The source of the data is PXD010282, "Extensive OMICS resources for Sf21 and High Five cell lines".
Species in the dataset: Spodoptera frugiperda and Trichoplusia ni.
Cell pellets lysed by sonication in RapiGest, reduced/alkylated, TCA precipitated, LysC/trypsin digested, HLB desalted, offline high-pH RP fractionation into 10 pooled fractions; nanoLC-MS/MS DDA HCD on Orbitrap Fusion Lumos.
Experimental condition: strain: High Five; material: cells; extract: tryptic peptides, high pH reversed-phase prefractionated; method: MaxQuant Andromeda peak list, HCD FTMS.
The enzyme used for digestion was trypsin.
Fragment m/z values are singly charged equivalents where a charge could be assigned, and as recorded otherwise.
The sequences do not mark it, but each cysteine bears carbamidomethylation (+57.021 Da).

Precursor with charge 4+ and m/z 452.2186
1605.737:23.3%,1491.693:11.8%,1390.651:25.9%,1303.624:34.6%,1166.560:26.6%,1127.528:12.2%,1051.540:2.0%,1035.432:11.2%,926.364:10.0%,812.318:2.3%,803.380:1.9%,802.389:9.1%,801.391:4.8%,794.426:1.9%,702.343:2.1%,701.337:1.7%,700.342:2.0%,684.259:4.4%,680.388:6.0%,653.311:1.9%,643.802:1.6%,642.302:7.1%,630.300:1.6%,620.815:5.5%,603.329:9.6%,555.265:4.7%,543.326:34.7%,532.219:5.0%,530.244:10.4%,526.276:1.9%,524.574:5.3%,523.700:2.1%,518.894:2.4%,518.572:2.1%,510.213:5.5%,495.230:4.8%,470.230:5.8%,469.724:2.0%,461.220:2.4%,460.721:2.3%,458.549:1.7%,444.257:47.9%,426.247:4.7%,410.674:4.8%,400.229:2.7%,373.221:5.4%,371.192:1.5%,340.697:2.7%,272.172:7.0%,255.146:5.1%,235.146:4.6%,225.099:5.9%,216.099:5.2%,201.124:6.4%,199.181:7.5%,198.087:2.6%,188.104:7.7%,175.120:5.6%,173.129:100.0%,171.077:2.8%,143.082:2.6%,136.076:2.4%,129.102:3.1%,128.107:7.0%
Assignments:
mz,ion
173.129,a2
175.120,y1
188.104,int. NT-CO
198.087,int. NT-H2O
201.124,b2
216.099,int. NT
225.099,int. SH
255.146,y2-NH3
272.172,y2
340.697,y6^2
373.221,y3
426.247,y4-H2O
444.257,y4
526.276,y9^2
543.326,y5
643.802,y11-NH3^2
680.388,y6
794.426,y7
803.380,y14^2
1051.540,y9
1166.560,y10
1303.624,y11
1390.651,y12
1491.693,y13
1605.737,y14
Candidate: SINTSHDEQNHVATPR
Reliability: 99%
Competing matches: none close
Calculated mass: 1804.8452 Da; Mass error: +0.0 ppm; Share of listed intensity explained: 68%; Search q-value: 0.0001; Protein's organism: Trichoplusia ni; Order taken from the database: S1-I2, E8-Q9